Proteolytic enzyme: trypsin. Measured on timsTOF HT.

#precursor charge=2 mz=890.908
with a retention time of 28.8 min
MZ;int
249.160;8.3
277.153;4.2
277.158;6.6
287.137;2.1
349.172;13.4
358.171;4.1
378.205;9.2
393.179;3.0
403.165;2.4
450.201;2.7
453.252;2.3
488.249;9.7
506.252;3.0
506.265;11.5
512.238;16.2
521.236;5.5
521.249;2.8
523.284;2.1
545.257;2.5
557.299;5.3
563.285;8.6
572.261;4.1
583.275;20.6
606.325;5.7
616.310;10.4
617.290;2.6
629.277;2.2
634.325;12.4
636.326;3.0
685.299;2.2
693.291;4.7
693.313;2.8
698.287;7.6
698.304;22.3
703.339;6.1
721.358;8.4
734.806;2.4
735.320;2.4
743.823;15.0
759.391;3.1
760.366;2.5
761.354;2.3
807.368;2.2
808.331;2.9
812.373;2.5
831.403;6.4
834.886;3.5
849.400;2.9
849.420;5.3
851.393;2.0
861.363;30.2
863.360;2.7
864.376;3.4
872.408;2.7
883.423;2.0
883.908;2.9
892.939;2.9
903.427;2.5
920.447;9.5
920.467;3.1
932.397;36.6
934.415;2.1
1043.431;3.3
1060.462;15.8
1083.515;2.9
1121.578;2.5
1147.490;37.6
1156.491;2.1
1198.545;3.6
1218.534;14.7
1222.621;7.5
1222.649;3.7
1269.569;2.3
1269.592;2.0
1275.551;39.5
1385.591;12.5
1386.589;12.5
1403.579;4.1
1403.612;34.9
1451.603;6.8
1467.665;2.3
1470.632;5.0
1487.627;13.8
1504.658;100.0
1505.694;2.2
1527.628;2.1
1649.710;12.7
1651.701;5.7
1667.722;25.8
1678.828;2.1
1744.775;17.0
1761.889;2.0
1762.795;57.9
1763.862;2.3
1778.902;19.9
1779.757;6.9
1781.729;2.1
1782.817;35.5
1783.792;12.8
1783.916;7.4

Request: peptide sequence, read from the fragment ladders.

The precursor, m/z 890.908 with charge state 2+, has neutral mass 1779.801 Da.

Take water plus a proton (19.018) as the start and read the y series from the C-terminus:
y? 349.172: +330.154 = unidentified residues
y? 512.238: +163.066 = Y
y? 583.275: +71.037 = A
y? 698.304: +115.029 = D
y? 861.363: +163.059 = Y
y? 932.397: +71.034 = A
y? 1060.462: +128.065 = Q
y? 1147.490: +87.028 = S
y? 1218.534: +71.044 = A
y? 1275.551: +57.017 = G
y? 1403.612: +128.061 = Q
y? 1504.658: +101.046 = T
y? 1667.722: +163.064 = Y
Step from the final y ion to the whole peptide (MH+): 113.09 = L/I

For the b series, read from the N-terminus and start from a proton (1.007):
b2 277.153: +276.146 = a gap that may be L/I + Y (this step gives no order)
b3 378.205: +101.052 = T
b4 506.265: +128.060 = Q
b5 563.285: +57.020 = G
b6 634.325: +71.040 = A
b7 721.358: +87.033 = S
b8 849.420: +128.062 = Q
b9 920.447: +71.027 = A
b10 1083.515: +163.068 = Y
b11 1198.545: +115.030 = D
b12 1269.569: +71.024 = A

Reading, N- to C-terminus: LYTQGASQAYDAY<330.154> (unresolved stretches are given as masses). Any L could be I.

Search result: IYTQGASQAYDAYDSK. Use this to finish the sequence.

- DSK: calculated 330.154, observed 330.154
Peptide mass: 1779.795 Da (calculated).

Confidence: 0.99
Marked peaks: 349.17 [y3+]; 512.24 [y4+]; 583.28 [y5+]; 698.30 [y6+]; 861.36 [y7+]; 932.40 [y8+]; 1060.46 [y9+]; 1147.49 [y10+]; 1218.53 [y11+]; 1275.55 [y12+]; 1403.61 [y13+]; 1504.66 [y14+]; 1667.72 [y15+]; 277.15 [b2+]; 378.21 [b3+]; 506.27 [b4+]; 563.29 [b5+]; 634.33 [b6+]; 721.36 [b7+]; 849.42 [b8+]; 920.45 [b9+]; 1083.52 [b10+]; 1198.55 [b11+]; 1269.57 [b12+]; 1043.43 [y9-NH3+]; 629.28 [y12-H2O++]; 1385.59 [y13-H2O+]; 1386.59 [y13-NH3+]; 693.31 [y13-H2O++]; 1487.63 [y14-NH3+]; 743.82 [y14-H2O++]; 1649.71 [y15-H2O+]; 488.25 [b4-H2O+]; 616.31 [b6-H2O+]; 617.29 [b6-NH3+]; 703.34 [b7-H2O+]; 831.40 [b8-H2O+]; 903.43 [b9-NH3+]; 249.16 [a2+]; 606.33 [a6+]; 287.14 [int(TQG)]; 358.17 [int(TQGA)]; 393.18 [int(YTQ)]; 450.20 [int(YTQG)]